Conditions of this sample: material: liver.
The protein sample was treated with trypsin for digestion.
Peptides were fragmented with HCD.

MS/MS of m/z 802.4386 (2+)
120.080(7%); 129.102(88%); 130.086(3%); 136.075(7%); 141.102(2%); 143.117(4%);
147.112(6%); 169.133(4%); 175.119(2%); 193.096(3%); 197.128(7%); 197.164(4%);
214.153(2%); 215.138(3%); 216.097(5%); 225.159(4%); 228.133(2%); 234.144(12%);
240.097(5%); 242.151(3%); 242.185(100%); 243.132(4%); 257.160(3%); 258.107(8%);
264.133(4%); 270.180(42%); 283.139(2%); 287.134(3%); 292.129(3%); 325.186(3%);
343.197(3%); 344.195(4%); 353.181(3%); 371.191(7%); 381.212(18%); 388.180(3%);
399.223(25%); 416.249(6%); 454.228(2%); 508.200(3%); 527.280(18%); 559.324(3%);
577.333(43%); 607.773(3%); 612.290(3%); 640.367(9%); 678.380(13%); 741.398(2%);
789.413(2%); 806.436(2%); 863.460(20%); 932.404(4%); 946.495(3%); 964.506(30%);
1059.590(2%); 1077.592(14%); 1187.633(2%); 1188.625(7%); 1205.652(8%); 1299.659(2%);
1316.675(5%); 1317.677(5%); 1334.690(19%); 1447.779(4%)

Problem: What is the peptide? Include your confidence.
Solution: (+57.02)-VLEQLTGQTPVFSK
Est. probability: 85%

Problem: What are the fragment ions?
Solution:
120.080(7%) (imm(F)); 129.102(88%) (a1); 130.086(3%) (y1-NH3); 136.075(7%) (?); 141.102(2%) (?); 143.117(4%) (?);
147.112(6%) (y1); 169.133(4%) (internal-PV-CO); 175.119(2%) (?); 193.096(3%) (?); 197.128(7%) (internal-PV); 197.164(4%) (?);
214.153(2%) (internal-QL-CO); 215.138(3%) (internal-LT); 216.097(5%) (?); 225.159(4%) (?); 228.133(2%) (?); 234.144(12%) (y2);
240.097(5%) (internal-EQ-H2O); 242.151(3%) (internal-QL); 242.185(100%) (a2); 243.132(4%) (internal-LE); 257.160(3%) (?); 258.107(8%) (internal-EQ);
264.133(4%) (?); 270.180(42%) (b2); 283.139(2%) (?); 287.134(3%) (internal-TGQ); 292.129(3%) (?); 325.186(3%) (internal-QLT-H2O);
343.197(3%) (internal-QLT); 344.195(4%) (internal-PVF); 353.181(3%) (internal-LEQ-H2O); 371.191(7%) (internal-LEQ); 381.212(18%) (y3); 388.180(3%) (internal-TGQT);
399.223(25%) (b3); 416.249(6%) (?); 454.228(2%) (?); 508.200(3%) (?); 527.280(18%) (b4); 559.324(3%) (y5-H2O);
577.333(43%) (y5); 607.773(3%) (?); 612.290(3%) (?); 640.367(9%) (b5); 678.380(13%) (y6); 741.398(2%) (?);
789.413(2%) (y7-NH3); 806.436(2%) (y7); 863.460(20%) (y8); 932.404(4%) (?); 946.495(3%) (y9-H2O); 964.506(30%) (y9);
1059.590(2%) (?); 1077.592(14%) (y10); 1187.633(2%) (y11-H2O); 1188.625(7%) (y11-NH3); 1205.652(8%) (y11); 1299.659(2%) (?);
1316.675(5%) (y12-H2O); 1317.677(5%) (y12-H2O M+1); 1334.690(19%) (y12); 1447.779(4%) (y13)

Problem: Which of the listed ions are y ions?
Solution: y1, y2, y3, y5, y6, y7, y8, y9, y10, y11, y12 and y13.

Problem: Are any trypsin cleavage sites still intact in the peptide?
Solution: It has none.

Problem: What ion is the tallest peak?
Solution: The ion a2 accounts for m/z 242.185: the first 2 residues (VL), charge 1+, minus CO.